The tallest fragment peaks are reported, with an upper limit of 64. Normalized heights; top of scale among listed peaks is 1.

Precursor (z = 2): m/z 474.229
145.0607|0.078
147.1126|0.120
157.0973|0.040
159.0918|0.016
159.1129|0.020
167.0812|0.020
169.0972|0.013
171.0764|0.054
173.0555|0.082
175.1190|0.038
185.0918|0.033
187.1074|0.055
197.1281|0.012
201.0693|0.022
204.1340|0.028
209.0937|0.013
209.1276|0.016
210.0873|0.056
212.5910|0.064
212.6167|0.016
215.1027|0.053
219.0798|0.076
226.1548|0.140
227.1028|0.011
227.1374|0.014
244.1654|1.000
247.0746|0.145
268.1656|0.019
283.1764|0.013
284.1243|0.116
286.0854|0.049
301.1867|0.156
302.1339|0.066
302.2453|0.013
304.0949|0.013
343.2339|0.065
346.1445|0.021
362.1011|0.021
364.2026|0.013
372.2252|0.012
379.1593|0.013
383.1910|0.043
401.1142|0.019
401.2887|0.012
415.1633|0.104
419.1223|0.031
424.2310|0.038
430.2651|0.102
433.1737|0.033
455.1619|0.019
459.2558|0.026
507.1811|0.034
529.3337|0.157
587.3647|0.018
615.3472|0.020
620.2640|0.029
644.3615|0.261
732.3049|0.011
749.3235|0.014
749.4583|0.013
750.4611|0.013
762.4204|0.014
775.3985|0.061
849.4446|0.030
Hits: {"GDMDVSVPK": 0.99}
Chemical formula: C39H66N10O15S
Theoretical neutral mass: 946.4430 Da
Intensity explained: 72%
Backbone bonds with an ion: 7 of 8
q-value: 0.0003
Protein: Neuroblast differentiation-associated protein AHNAK (AHNAK, Q09666)
Neutral mass: 946.443 Da
Order not fixed by the main ion series: G1-D2
Peak identities: y2 (244.1654); y6 (644.3615); y5 (529.3337); int(DM) (247.0746); y2-H2O (226.1548); y1 (147.1126); int(DVS-H2O) (284.1243); y4 (430.2651); b2 (173.0555); a2 (145.0607); int(DM-CO) (219.0798); int(DVS) (302.1339); y3 (343.2339); y7 (775.3985); int(VS) (187.1074); int(DV) (215.1027); b3-H2O (286.0854); int(MDVS) (433.1737); b4 (419.1223); int(MDV) (346.1445); int(DMD) (362.1011); int(VS-CO) (159.1129); b4-H2O (401.1142); y2-NH3 (227.1374); b3 (304.0949); int(VS-H2O) (169.0972); int(VP) (197.1281)

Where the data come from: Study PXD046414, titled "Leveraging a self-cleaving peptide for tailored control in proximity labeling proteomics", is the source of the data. Sample origin: Homo sapiens. TurboID proximity labeling with a T2A self-cleaving peptide (split) versus a non-cleaving mutant (link) design, so that the protein of interest is present in both the experimental and control setups at matched expression levels. It was applied to the glucocorticoid receptor and the SARS-CoV-2 nucleocapsid and NSP7 proteins in doxycycline-inducible human cells. Biotinylated proteins were enriched on streptavidin and identified by LC-MS/MS. The sample: material: cells; extract: streptavidin pull-down of biotinylated proteins. Proteolysis: trypsin. Instrument: Q Exactive HF. Multiply charged fragments may be listed at their singly charged m/z, since the data were charge-deconvoluted.